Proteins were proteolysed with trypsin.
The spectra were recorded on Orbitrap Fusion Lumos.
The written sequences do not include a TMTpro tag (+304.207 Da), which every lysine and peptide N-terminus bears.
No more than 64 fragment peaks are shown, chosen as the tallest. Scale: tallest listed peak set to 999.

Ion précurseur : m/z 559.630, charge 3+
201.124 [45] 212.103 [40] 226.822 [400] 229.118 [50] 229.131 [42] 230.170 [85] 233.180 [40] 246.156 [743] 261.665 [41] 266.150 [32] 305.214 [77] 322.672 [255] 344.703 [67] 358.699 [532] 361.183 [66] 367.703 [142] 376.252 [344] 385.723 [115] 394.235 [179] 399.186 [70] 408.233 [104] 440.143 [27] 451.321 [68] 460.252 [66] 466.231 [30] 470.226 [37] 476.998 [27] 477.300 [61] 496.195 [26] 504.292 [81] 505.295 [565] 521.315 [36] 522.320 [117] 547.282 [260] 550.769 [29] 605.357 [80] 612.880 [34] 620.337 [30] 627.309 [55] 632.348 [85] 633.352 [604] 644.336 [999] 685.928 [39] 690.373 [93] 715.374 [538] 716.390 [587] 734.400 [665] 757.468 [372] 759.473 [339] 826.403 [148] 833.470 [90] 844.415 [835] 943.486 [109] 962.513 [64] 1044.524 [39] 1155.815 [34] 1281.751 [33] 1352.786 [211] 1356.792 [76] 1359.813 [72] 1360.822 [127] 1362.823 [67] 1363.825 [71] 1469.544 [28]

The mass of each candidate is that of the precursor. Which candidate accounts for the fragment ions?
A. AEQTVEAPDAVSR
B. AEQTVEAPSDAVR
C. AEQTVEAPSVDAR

Answer: C
b and y ion matches: 13 for A, 14 for B and 16 for C.

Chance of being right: 99%
Explained peaks: 644.336 [y6] | 844.415 [y8] | 246.156 [y2] | 734.400 [b4] | 633.352 [b3] | 716.390 [b4-H2O] | 505.295 [b2] | 715.374 [y7] | 376.252 [b1] | 547.282 [y5] | 322.672 [y6^2+] | 826.403 [y8-H2O] | 943.486 [y9] | 833.470 [b5] | 605.357 [a3] | 305.214 [tag ion] | 399.186 [int(PSVD)] | 361.183 [y3] | 460.252 [y4] | 962.513 [b6] | 477.300 [a2] | 627.309 [y6-NH3] | 229.118 [int(VE)] | 201.124 [int(TV)] | 229.131 [y2-NH3] | 1044.524 [y10] | 470.226 [int(PSVDA)]